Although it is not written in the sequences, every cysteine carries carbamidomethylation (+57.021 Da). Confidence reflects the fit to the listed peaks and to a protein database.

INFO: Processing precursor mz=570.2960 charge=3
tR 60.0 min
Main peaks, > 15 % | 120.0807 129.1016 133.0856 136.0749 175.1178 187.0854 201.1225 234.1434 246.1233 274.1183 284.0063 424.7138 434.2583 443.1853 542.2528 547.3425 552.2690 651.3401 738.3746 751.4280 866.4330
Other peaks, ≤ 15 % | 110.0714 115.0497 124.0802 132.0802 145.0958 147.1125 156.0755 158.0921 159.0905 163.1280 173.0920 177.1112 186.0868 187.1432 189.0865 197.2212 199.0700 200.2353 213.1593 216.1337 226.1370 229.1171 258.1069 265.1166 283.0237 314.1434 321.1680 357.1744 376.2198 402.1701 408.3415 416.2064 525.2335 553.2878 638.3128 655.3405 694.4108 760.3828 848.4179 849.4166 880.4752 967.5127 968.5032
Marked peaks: y(1) +K (147.11); y(2) +S (234.14); y(4) +SL (434.26); y(5) +L (547.34); y(6) +F (694.41); y(7) +G (751.43); y(7)++ (376.22); y(8) +E (880.48); y(9) +S (967.51); b(2) +NA (186.09); b(3) +Q (314.14); b(4) +E (443.19); b(5) +V (542.25); b(6) +L (655.34); y(1)-H2O (129.10); y(2)-H2O (216.13); b(5)-NH3 (525.23); b(6)-NH3 (638.31); a(2) (158.09); int(QEV) (357.17); Imm-F (120.08)
Candidates, best first:
  NAQEVLSSEGFLSLSK (prob. 0.99)
Formula: C74H121N19O27
Explained intensity: 31%
Cleavages seen: 13 of 15

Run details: Organism of origin: Homo sapiens. The proteins underwent trypsin digestion. The fragmentation method was HCD.